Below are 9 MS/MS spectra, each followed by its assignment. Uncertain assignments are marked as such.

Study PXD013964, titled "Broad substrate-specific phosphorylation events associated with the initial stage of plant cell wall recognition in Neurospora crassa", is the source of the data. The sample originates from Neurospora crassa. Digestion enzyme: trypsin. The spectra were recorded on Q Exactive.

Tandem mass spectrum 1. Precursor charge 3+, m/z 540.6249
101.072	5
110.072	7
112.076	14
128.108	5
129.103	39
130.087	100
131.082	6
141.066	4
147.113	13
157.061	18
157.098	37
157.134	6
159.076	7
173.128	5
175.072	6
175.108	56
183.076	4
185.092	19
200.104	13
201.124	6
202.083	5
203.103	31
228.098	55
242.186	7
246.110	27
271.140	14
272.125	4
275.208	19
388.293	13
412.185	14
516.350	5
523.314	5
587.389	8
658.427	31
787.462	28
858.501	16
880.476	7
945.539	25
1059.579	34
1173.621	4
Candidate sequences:
1. TTSSAINSAEAAQLKK, probability 0.99
Fragment ions: immonium Q = 101.072, y1-H2O = 129.103, y1-NH3 = 130.087, int(SA-CO) = 131.082, int(SA-H2O) = 141.066, y1 = 147.113, int(SS-H2O) = 157.061, int(SA) = 159.076, int(SS) = 175.072, a2 = 175.108, b2-H2O = 185.092, int(AQ) = 200.104, int(NS) = 202.083, b2 = 203.103, int(SSA-H2O) = 228.098, int(LK) = 242.186, int(SSA) = 246.110, int(AAQ) = 271.140, b3-H2O = 272.125, y2 = 275.208, y3 = 388.293, y4 = 516.350, y5 = 587.389, y6 = 658.427, y7 = 787.462, y8 = 858.501, y9 = 945.539, y10 = 1059.579

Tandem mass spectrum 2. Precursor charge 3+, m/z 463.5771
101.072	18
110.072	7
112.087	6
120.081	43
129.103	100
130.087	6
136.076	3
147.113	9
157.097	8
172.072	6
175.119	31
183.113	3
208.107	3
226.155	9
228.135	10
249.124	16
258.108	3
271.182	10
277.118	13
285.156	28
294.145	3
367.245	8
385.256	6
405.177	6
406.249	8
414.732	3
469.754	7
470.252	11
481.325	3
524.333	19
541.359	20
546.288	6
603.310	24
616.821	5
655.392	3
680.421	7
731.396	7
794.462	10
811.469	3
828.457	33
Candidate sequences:
1. GVFEQPKGPSGGTK, probability 0.90
Fragment ions: immonium Q = 101.072, immonium F = 120.081, a2 = 129.103, y1-NH3 = 130.087, y1 = 147.113, b2 = 157.097, int(PK) = 226.155, int(FE-CO) = 249.124, int(EQ) = 258.108, int(FE) = 277.118, int(FEQ) = 405.177, y9²⁺ = 414.732, y10-H2O²⁺ = 469.754, y10-NH3²⁺ = 470.252, y6 = 546.288, y7 = 603.310, y12²⁺ = 616.821, y9 = 828.457

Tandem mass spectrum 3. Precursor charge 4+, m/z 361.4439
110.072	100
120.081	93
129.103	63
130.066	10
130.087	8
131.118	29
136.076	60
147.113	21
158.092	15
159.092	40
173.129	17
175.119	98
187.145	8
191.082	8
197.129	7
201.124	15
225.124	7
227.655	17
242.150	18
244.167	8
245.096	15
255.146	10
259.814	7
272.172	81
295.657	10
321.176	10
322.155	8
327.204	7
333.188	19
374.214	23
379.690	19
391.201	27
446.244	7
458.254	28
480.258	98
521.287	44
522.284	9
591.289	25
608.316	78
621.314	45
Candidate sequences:
1. KKELDAHYWPR, probability 0.99
Fragment ions: immonium H = 110.072, b2²⁺ = 129.103, immonium Y = 136.076, y1-NH3 = 158.092, immonium W = 159.092, y1 = 175.119, y2-NH3 = 255.146, y2 = 272.172, y5²⁺ = 379.690, b9³⁺ = 391.201, y3 = 458.254, y4 = 621.314

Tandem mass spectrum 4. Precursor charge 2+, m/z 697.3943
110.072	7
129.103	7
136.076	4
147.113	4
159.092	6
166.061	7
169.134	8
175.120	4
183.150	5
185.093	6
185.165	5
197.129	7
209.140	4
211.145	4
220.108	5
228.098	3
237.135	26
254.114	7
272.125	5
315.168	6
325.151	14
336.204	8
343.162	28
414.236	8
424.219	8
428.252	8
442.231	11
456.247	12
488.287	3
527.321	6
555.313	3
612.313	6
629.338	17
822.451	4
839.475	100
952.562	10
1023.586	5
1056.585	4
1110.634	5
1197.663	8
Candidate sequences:
1. VPSSAIPIPNVSGR, probability 0.99
Fragment ions: a2 = 169.134, y1 = 175.120, int(IP-CO) = 183.150, int(PS) = 185.093, b2 = 197.129, int(IP) = 211.145, int(PSS-H2O) = 254.114, int(PSS) = 272.125, int(PSSA) = 343.162, a5 = 414.236, b5-H2O = 424.219, b5 = 442.231, int(PSSAI) = 456.247, a6 = 527.321, b6 = 555.313, y6-NH3 = 612.313, y6 = 629.338, y8-NH3 = 822.451, y8 = 839.475, y9 = 952.562, y11 = 1110.634, y12 = 1197.663

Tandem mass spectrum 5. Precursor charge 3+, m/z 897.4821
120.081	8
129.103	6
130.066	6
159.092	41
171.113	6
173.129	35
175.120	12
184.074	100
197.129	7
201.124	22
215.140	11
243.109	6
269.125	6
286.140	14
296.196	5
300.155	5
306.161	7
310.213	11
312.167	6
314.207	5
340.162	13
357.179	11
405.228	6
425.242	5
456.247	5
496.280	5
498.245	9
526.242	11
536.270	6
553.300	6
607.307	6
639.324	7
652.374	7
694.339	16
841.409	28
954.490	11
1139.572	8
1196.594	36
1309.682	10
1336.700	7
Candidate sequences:
1. SILGDIAVLTNGTVFTDELDVKLEK, probability 0.60
Fragment ions: immonium F = 120.081, y1-H2O = 129.103, y2-NH3²⁺ = 130.066, a2 = 173.129, b2 = 201.124, b3-H2O = 296.196, b3 = 314.207, b7-H2O = 652.374, y11 = 1336.700

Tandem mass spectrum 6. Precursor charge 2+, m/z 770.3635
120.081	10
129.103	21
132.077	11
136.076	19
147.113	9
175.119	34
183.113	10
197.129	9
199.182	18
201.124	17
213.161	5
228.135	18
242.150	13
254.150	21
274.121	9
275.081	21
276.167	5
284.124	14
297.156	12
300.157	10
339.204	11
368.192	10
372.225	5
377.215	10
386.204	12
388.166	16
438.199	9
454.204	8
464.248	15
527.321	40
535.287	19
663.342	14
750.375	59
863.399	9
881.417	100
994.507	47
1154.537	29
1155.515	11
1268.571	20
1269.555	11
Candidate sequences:
1. GTINC[+57.0215]IMSQASTTR, probability 0.99
Fragment ions: y1 = 175.119, int(IN) = 228.135, b3-H2O = 254.150, int(C[+57.0215]I) = 274.121, int(NC[+57.0215]) = 275.081, y2 = 276.167, b4-H2O = 368.192, y3 = 377.215, b4 = 386.204, int(INC[+57.0215]) = 388.166, y4 = 464.248, y5 = 535.287, y6 = 663.342, y7 = 750.375, y8-H2O = 863.399, y8 = 881.417, y9 = 994.507, y10 = 1154.537, y11 = 1268.571

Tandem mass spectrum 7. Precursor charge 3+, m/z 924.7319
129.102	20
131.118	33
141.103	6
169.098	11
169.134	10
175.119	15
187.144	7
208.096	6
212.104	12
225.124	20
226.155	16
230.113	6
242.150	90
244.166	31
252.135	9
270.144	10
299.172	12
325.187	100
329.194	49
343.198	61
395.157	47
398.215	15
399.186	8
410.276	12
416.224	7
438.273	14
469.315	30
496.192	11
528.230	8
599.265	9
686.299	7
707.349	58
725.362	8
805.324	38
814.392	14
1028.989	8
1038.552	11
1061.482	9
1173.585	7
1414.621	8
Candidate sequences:
1. LQTIPATEEASKPSGM[+15.9949]ET[+79.9663]PPDS[+79.9663]PGR, probability 0.60
2. LQTIPATEEAS[+79.9663]KPSGM[+15.9949]ETPPDS[+79.9663]PGR, probability 0.15
3. LQTIPATEEASKPS[+79.9663]GM[+15.9949]ETPPDS[+79.9663]PGR, probability 0.10
The peaks do not settle the modification site.
Fragment ions for the leading candidate: int(PA-CO) = 141.103, int(PA) = 169.098, y1 = 175.119, int(QT-H2O) = 212.104, b2-NH3 = 225.124, int(KP) = 226.155, int(QT) = 230.113, b2 = 242.150, int(PAT-H2O) = 252.135, int(PAT) = 270.144, b3-H2O = 325.187, y3 = 329.194, b3 = 343.198, y4-H3PO4 = 398.215, int(PATE) = 399.186, b4-H2O = 438.273, y4 = 496.192, int(PATEE) = 528.230, int(PATEEA) = 599.265, y7-H3PO4 = 707.349, y7 = 805.324

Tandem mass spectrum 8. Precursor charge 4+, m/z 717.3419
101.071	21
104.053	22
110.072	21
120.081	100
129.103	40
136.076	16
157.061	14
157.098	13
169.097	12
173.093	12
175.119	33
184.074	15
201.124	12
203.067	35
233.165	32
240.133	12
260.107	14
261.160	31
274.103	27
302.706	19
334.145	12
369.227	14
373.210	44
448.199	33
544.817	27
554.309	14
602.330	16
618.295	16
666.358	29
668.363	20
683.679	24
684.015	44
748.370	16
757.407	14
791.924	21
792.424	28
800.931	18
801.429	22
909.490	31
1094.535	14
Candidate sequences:
1. REDEHLDIT[+79.9663]PTISQNGAPTNAHLTR, probability 0.40
2. REDEHLDITPTIS[+79.9663]QNGAPTNAHLTR, probability 0.10
3. REDEHLDITPT[+79.9663]ISQNGAPTNAHLTR, probability 0.05
The peaks do not settle the modification site.
Fragment ions for the leading candidate: immonium Q = 101.071, immonium H = 110.072, y1 = 175.119, b5²⁺ = 334.145, b7²⁺ = 448.199, y8 = 909.490

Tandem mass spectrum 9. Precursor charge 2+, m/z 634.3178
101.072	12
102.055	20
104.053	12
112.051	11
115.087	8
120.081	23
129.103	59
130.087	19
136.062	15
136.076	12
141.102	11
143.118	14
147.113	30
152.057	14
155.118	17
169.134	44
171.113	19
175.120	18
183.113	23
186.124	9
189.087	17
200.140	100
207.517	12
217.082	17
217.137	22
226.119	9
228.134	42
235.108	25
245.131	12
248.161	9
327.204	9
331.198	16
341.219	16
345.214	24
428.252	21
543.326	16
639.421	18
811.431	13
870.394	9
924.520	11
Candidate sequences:
1. NLLNVSTT[+79.9663]PTK, probability 0.75
2. NLLNVS[+79.9663]TTPTK, probability 0.15
3. NLLNVST[+79.9663]TPTK, probability 0.05
The peaks do not settle the modification site.
Fragment ions for the leading candidate: y1-H2O = 129.103, y1-NH3 = 130.087, y1 = 147.113, a2 = 200.140, b2 = 228.134, y2 = 248.161, y3-H2O = 327.204, b3 = 341.219, y3 = 345.214, y4-H3PO4 = 428.252